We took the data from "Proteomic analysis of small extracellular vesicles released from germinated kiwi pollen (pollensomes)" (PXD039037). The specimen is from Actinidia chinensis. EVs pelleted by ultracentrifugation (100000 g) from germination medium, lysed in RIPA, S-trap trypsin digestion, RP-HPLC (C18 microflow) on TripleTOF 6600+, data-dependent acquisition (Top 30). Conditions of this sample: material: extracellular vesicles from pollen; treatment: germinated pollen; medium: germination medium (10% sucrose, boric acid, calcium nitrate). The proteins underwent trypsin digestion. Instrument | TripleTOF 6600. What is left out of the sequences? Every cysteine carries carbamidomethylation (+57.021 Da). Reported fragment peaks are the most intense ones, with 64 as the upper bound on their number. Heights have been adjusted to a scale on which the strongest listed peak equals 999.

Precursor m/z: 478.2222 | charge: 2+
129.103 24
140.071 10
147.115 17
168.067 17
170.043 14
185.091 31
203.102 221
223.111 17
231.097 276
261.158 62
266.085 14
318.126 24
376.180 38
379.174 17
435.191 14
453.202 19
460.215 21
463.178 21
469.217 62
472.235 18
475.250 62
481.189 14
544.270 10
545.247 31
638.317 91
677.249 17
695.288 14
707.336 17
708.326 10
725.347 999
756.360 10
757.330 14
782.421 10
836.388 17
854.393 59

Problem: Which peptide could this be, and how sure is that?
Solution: TESYVDNK
Match probability: 99%
Not ruled out: n/a

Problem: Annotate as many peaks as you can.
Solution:
129.10 y1-H2O+
147.12 y1+
203.10 a2+
231.10 b2+
261.16 y2+
318.13 b3+
376.18 y3+
463.18 b4-H2O+
469.22 precursor-H2O++
475.25 y4+
481.19 b4+
638.32 y5+
695.29 b6+
707.34 y6-H2O+
708.33 y6-NH3+
725.35 y6+
836.39 y7-H2O+
854.39 y7+

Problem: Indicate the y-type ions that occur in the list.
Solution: y1, y2, y3, y4, y5, y6 and y7.

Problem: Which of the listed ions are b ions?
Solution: b2, b3, b4 and b6.

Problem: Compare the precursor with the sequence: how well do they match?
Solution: Referenced to the computed m/z of 478.2220, the error is +0.4 ppm.